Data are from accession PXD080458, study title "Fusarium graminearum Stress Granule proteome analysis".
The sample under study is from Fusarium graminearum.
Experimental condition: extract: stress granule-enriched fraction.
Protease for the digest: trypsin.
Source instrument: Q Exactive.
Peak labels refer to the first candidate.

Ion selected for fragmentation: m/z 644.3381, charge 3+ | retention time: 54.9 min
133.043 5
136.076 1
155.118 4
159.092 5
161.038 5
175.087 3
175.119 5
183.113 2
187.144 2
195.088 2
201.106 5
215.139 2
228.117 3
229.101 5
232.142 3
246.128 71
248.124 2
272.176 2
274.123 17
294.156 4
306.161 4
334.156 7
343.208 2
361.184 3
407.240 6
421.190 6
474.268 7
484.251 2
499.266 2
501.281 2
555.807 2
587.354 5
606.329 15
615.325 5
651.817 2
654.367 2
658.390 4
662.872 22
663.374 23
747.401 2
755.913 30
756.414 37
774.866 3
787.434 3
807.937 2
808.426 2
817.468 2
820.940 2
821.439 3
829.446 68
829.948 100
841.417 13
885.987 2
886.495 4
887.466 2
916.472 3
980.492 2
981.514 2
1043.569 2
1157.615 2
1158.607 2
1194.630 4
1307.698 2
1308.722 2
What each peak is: 175.119 (y1), 501.281 (y4), 615.325 (y5), 841.417 (y7), 499.266 (y8^2), 555.807 (y9^2), 606.329 (y10^2), 662.872 (y11^2), 755.913 (y12^2), 829.446 (y13^2), 885.987 (y14^2), 274.123 (b2), 421.190 (b3), 484.251 (y4-NH3), 980.492 (y8-NH3), 1194.630 (y10-NH3), 1307.698 (y11-NH3), 654.367 (y11-NH3^2), 747.401 (y12-NH3^2), 820.940 (y13-NH3^2), 916.472 (b7-H2O), 133.043 (a1), 246.128 (a2), 187.144 (int(IT-CO)), 215.139 (int(IT)), 306.161 (int(FW-CO)), 334.156 (int(FW)), 159.092 (immonium W), 663.374 (y11^2+i), 756.414 (y12^2+i), 821.439 (y13-NH3^2+i), 829.948 (y13^2+i)
Ranking:
- C[+57.0215]IFWITLRPENPQTR - 99%
Modified residues: carbamidomethylation on C1; Formula: C87H135N25O23S; Neutral mass: 1929.992 Da